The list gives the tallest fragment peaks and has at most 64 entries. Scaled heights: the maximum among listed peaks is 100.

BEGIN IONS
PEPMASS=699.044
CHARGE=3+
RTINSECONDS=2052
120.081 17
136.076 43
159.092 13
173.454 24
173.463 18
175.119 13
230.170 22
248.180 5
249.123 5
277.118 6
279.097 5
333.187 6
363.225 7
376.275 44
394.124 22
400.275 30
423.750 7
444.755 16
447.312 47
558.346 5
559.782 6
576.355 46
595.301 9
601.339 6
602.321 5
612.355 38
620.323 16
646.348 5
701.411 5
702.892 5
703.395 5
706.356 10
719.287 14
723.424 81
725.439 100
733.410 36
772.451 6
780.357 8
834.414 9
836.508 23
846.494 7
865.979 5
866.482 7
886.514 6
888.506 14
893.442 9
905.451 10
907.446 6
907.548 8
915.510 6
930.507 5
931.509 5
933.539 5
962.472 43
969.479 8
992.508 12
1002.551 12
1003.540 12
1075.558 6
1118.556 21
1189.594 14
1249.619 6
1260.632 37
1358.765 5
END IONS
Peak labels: 175.119 -> y1 +R; 333.187 -> y3 +AS; 834.414 -> y7; 905.451 -> y8 +A; 962.472 -> y9 +G; 1075.558 -> y10 +L; 1249.619 -> y12 +SS; 620.323 -> b4; 733.410 -> b5 +L; 846.494 -> b6 +L; 602.321 -> b4-H2O; 915.510 -> b7-H2O; 1002.551 -> b8-H2O; 230.170 -> whole tag
Top candidate: [TMT6plex]-GMTTLLSSLGAQ[Deamidated]C[Carbamidomethyl]VIASR
Certainty: 0.60
Observed mass: 2094.110 Da

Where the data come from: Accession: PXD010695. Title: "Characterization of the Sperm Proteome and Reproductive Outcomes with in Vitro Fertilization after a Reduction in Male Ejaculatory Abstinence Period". The sample originates from Homo sapiens. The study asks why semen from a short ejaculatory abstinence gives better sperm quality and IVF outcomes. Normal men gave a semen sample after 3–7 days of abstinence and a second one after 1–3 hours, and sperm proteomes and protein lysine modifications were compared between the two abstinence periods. Protease for the digest: trypsin. Tandem mass spectra were obtained on Orbitrap Fusion by means of HCD fragmentation.